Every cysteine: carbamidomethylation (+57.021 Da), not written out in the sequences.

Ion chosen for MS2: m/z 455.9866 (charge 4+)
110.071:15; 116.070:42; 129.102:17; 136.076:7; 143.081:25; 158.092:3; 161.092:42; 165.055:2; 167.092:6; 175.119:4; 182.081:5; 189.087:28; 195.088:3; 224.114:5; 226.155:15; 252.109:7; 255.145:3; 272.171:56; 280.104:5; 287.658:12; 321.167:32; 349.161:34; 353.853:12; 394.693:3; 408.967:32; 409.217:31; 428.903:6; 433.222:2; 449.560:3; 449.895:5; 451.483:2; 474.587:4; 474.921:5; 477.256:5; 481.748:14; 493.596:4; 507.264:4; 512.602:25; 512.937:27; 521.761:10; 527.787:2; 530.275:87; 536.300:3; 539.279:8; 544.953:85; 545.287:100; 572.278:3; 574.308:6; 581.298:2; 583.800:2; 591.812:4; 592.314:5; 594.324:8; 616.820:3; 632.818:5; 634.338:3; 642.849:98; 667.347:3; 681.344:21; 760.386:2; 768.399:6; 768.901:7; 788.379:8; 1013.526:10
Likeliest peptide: STPGGHPKPPHRGGGEPR, probability 0.99
Modifications: none
Chemical formula: C77H121N29O23
Explained intensity: 76%
Backbone bonds with an ion: 12 of 17
Taxon: Homo sapiens
Peak identities: 110.071 imm. H, 158.092 y1-NH3, 161.092 a2, 167.092 int GH-CO, 175.119 y1, 189.087 b2, 195.088 int GH, 226.155 int PK, 252.109 int GGH, 255.145 y2-NH3, 272.171 y2, 349.161 int PGGH, 353.853 y10+++, 408.967 y16++++, 409.217 y16++++ isotope, 428.903 y12+++, 433.222 y8++, 451.483 p-H2O++++, 474.587 y13+++, 474.921 y13+++ isotope, 481.748 y9++, 493.596 y14+++, 512.602 y15+++, 512.937 y15+++ isotope, 521.761 y10-NH3++, 530.275 y10++, 544.953 y16+++, 545.287 y16+++ isotope, 572.278 y6, 574.308 int PGGHPK, 594.324 y11++, 616.820 b12-NH3++, 634.338 y12-NH3++, 642.849 y12++, 768.399 y15++, 768.901 y15++ isotope

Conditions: Sample origin: Homo sapiens. Fragmentation technique: HCD.